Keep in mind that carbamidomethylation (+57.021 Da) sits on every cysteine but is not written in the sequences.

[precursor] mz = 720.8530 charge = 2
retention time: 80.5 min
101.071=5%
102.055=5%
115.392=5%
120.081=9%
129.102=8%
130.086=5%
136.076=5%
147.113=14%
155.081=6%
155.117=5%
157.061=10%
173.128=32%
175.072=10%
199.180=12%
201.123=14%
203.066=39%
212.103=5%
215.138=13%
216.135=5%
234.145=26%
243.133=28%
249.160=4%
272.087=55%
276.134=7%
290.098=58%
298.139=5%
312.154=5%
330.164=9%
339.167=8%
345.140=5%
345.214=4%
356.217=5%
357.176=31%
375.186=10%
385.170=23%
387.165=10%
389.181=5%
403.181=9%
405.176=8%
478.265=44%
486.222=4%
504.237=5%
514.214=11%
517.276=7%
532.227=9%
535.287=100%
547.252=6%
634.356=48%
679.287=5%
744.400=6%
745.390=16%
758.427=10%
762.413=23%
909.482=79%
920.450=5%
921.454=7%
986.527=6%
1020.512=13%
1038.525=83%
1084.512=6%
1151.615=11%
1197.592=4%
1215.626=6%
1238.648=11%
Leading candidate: SDSIEFQVGPFSK
Probability correct: 99%
Modified residues: none; Formula: C65H97N15O22; Error: -1.3 ppm; Share of listed intensity explained: 84%; Source protein: Lipid-binding serum glycoprotein N-terminal domain-containing protein (AXG93_2374s1220, A0A176WK58); Protein's organism: Marchantia polymorpha; Observed mass: 1439.691 Da; Stretches of unproven order: S1-D2, P10-F11
Peak labels:
535.287,y5
1038.525,y9
909.482,y8
290.098,b3
272.087,b3-H2O
634.356,y6
478.265,y4
203.066,b2
173.128,internal SI-CO
243.133,internal IE
234.145,y2
762.413,y7
385.170,b4-H2O
745.390,y7-NH3
201.123,internal SI
147.113,y1
1020.512,y9-H2O
215.138,internal IE-CO
1238.648,y11
1151.615,y10
514.214,b5-H2O
175.072,a2
375.186,a4
387.165,internal EFQ-H2O
120.081,F immonium
532.227,b5
403.181,b4
330.164,internal SIE
129.102,y1-H2O
405.176,internal EFQ
517.276,y5-H2O
276.134,internal FQ
155.081,internal GP
744.400,y7-H2O
216.135,y2-H2O
389.181,internal GPFS
130.086,y1-NH3
101.071,Q immonium
102.055,E immonium
312.154,internal SIE-H2O
679.287,b6

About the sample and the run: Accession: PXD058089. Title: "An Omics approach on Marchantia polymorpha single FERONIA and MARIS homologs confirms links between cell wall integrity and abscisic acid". The sample originates from Marchantia polymorpha. Experimental condition: run type: fraction series; material: thallus with rhizoids; pooled conditions: Tak-1, Tak-2, Mpfer-1, Mpmri-1; extract: strong cation exchange fractionation; fraction: SCX fraction 5. For digestion, trypsin was used. The spectra come from Q Exactive Plus, and fragmentation was by HCD.